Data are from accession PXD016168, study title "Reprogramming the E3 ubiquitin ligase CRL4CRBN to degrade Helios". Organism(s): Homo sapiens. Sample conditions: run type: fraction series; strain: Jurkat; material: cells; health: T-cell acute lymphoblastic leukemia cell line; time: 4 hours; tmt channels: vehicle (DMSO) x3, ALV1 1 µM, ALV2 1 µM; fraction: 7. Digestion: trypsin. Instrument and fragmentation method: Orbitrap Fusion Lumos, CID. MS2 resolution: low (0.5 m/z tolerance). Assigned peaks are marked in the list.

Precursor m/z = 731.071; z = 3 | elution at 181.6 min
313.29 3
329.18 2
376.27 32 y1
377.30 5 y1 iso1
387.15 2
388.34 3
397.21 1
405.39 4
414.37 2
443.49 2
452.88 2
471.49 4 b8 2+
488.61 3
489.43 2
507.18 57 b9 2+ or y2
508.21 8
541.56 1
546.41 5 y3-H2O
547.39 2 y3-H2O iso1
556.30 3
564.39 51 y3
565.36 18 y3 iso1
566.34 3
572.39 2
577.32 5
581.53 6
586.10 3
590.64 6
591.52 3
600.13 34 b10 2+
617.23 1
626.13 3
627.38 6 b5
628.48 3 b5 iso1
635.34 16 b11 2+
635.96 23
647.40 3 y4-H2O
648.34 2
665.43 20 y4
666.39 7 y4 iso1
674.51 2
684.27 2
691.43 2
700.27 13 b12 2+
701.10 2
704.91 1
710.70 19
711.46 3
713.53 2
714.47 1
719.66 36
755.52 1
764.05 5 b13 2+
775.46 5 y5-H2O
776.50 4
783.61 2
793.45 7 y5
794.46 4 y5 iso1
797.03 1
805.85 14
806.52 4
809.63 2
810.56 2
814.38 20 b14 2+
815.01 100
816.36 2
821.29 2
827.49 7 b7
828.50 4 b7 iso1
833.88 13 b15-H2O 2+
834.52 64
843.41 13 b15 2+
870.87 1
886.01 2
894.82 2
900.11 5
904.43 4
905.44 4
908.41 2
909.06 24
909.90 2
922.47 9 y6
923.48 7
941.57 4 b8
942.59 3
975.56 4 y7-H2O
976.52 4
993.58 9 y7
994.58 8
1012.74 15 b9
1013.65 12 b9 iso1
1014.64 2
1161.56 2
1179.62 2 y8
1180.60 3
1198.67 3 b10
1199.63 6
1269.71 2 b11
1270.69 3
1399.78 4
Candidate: (tmt)-AAALATVNAWAEQTGMK(tmt), probability 99%
Monoisotopic mass: 2190.1873 Da
Bonds covered: 11 of 16
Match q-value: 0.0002
Protein: Cytoskeleton-associated protein 5 (CKAP5, Q14008)
Measured neutral mass: 2190.191 Da